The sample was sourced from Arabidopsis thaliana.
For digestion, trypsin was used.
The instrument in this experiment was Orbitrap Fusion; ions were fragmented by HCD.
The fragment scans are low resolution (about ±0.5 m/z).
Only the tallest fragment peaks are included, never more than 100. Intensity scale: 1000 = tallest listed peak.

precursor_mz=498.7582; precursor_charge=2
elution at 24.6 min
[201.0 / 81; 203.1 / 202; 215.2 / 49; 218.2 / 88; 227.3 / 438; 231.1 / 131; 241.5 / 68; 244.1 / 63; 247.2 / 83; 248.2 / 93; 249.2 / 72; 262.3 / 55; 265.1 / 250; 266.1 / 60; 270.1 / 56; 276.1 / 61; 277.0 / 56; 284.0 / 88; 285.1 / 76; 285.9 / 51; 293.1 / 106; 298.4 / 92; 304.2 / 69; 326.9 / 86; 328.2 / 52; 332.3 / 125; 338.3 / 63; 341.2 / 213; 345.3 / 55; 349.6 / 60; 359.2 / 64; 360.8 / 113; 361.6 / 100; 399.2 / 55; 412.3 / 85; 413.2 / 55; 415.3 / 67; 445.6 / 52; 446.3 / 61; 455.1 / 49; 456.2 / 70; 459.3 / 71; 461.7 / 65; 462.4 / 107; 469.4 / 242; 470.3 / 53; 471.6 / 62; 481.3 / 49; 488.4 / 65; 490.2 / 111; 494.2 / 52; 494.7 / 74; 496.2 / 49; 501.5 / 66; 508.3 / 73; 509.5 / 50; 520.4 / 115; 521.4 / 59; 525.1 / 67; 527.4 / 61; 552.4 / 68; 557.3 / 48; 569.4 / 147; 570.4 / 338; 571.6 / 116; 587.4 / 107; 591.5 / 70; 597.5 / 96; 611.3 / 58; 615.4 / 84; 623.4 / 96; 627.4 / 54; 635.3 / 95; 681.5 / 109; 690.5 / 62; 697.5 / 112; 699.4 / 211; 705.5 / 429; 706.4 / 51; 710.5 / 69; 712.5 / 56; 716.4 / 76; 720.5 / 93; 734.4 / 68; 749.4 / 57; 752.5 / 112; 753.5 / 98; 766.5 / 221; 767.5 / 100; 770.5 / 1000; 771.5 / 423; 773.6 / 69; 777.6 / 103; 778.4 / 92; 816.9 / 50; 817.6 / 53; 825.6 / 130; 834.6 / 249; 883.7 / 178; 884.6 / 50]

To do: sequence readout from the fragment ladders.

Precursor m/z = 498.7582, charge = 2+, neutral mass = 995.502 Da.

y series, read from the C-terminus, starting from water plus a proton (19.018):
y? 341.2: +322.2 = an unresolved gap
y? 412.3: +71.1 = A
y? 469.4: +57.1 = G
y? 570.4: +101.0 = T
y? 699.4: +129.0 = E
y? 770.5: +71.1 = A
y? 883.7: +113.2 = L/I
Step from the final y ion to the whole peptide (MH+): 112.8 = L/I

b series (read from the N-terminus; start 1.007, a proton):
b2 227.3: +226.3 = tentatively E + P, or L/I + L/I, order unknown
b3 298.4: +71.1 = A

Result: LLAETGA[322.2 Da], incomplete where a mass is shown. I and L are not distinguished.

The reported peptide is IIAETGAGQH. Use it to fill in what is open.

322.2 Da is GQH, whose residues add up to 322.139.
Calculated mass 995.504 Da; observed 995.502 Da.

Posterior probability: 0.99
Assigned peaks:
- 341.2: y3
- 412.3: y4
- 469.4: y5
- 570.4: y6
- 699.4: y7
- 770.5: y8
- 883.7: y9
- 227.3: b2
- 298.4: b3
- 552.4: y6-H2O
- 752.5: y8-H2O
- 470.3: y5 iso1
- 571.6: y6 iso1
- 771.5: y8 iso1
- 884.6: y9 iso1